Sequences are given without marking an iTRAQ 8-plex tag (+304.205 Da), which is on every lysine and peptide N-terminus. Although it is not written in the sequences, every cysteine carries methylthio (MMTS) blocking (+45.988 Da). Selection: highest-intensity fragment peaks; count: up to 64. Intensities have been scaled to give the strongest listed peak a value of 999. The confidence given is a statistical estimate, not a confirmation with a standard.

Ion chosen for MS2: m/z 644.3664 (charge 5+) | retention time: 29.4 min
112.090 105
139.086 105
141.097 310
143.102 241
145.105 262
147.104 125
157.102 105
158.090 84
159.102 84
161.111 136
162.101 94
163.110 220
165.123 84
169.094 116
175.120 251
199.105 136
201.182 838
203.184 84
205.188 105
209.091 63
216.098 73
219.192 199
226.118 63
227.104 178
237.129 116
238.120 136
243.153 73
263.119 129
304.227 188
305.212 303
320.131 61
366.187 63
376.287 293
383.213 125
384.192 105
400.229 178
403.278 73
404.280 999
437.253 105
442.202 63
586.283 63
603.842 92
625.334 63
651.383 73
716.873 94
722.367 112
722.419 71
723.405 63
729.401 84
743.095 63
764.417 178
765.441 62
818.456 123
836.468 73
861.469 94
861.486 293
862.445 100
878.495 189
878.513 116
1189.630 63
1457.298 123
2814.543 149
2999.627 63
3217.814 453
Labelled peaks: y1 +R at 175.12; y3 +PQ at 400.23; y7 at 878.50; y10(2+) +SQI at 603.84; y12(2+) +PE at 716.87; y14(3+) +SK at 651.38; y22 at 2814.54; b1 +V at 404.28; b15(3+) at 743.10; y1-17 at 158.09; y6-17 at 764.42; y7-17 at 861.47; y10-17 at 1189.63; b9-17(2+) at 625.33; a1 at 376.29; parent at 3217.81; internal PASQ at 384.19; whole tag at 305.21
Ranking:
1. VPASQPRPESKPESQIPPQRPQR - probable, 90%
Molecular formula: C126[13C]14H233N43[15N]2O41; Theoretical neutral mass: 3216.7941 Da; Precursor mass error: +0.5 ppm; Intensity explained: 38%; Cleavages seen: 8 of 22; Precursor neutral mass: 3216.796 Da; Residues whose order the peaks leave open: P2-E9, S10-K11, P12-E13, S14-Q15, P17-R20, P21-Q22

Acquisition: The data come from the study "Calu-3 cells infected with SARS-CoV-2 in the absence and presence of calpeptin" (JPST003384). The sample was prepared from Homo sapiens. Sample details: strain: Calu-3; material: cells. Proteolytic enzyme: trypsin. The mass spectrometer used for acquisition was TripleTOF 5600.